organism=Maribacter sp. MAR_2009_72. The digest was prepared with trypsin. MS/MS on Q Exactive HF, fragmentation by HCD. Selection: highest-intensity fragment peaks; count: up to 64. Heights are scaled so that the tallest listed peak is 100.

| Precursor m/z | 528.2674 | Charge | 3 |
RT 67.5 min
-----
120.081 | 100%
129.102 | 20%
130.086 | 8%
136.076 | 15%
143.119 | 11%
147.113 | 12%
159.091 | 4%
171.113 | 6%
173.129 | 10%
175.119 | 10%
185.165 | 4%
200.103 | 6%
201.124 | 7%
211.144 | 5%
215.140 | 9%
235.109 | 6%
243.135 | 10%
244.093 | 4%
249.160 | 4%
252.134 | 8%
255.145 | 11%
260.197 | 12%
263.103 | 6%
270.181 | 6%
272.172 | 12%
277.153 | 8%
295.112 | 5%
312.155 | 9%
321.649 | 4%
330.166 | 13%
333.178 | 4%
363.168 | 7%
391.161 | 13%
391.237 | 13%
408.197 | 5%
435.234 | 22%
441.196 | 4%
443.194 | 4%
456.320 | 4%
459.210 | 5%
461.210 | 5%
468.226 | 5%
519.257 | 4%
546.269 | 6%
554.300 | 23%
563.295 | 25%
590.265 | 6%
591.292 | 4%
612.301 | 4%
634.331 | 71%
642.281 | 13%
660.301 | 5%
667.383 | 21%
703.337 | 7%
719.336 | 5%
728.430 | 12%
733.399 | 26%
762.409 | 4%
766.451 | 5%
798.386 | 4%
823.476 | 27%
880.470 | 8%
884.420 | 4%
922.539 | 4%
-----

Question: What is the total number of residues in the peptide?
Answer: 13 residues long.

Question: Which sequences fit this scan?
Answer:
1. IESLEMFVAQYPR, probability 99%

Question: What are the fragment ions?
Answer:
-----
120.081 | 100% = immonium F
129.102 | 20% = ?
130.086 | 8% = ?
136.076 | 15% = immonium Y
143.119 | 11% = internal VA-CO
147.113 | 12% = ?
159.091 | 4% = ?
171.113 | 6% = internal VA
173.129 | 10% = internal SL-CO
175.119 | 10% = y1
185.165 | 4% = ?
200.103 | 6% = internal AQ
201.124 | 7% = internal SL
211.144 | 5% = ?
215.140 | 9% = a2
235.109 | 6% = ?
243.135 | 10% = b2
244.093 | 4% = ?
249.160 | 4% = ?
252.134 | 8% = ?
255.145 | 11% = y2-NH3
260.197 | 12% = ?
263.103 | 6% = ?
270.181 | 6% = ?
272.172 | 12% = y2
277.153 | 8% = ?
295.112 | 5% = ?
312.155 | 9% = b3-H2O
321.649 | 4% = ?
330.166 | 13% = b3
333.178 | 4% = ?
363.168 | 7% = internal AQY
391.161 | 13% = ?
391.237 | 13% = ?
408.197 | 5% = ?
435.234 | 22% = y3
441.196 | 4% = ?
443.194 | 4% = ?
456.320 | 4% = ?
459.210 | 5% = internal ESLE
461.210 | 5% = internal SLEM
468.226 | 5% = ?
519.257 | 4% = ?
546.269 | 6% = y4-NH3
554.300 | 23% = ?
563.295 | 25% = y4
590.265 | 6% = ?
591.292 | 4% = ?
612.301 | 4% = ?
634.331 | 71% = y5
642.281 | 13% = ?
660.301 | 5% = ?
667.383 | 21% = ?
703.337 | 7% = b6
719.336 | 5% = ?
728.430 | 12% = ?
733.399 | 26% = y6
762.409 | 4% = ?
766.451 | 5% = ?
798.386 | 4% = ?
823.476 | 27% = ?
880.470 | 8% = y7
884.420 | 4% = ?
922.539 | 4% = ?
-----
Apparently also in the isolation window: FDQPATVGVIYMLK/3 at m/z 527.95, with y1 147.113, y2 260.197, b2 263.103, b3 391.161, y3 391.237, y4 554.300, b6 660.301, y5 667.383, y6 766.451, y7 823.476, y8 922.539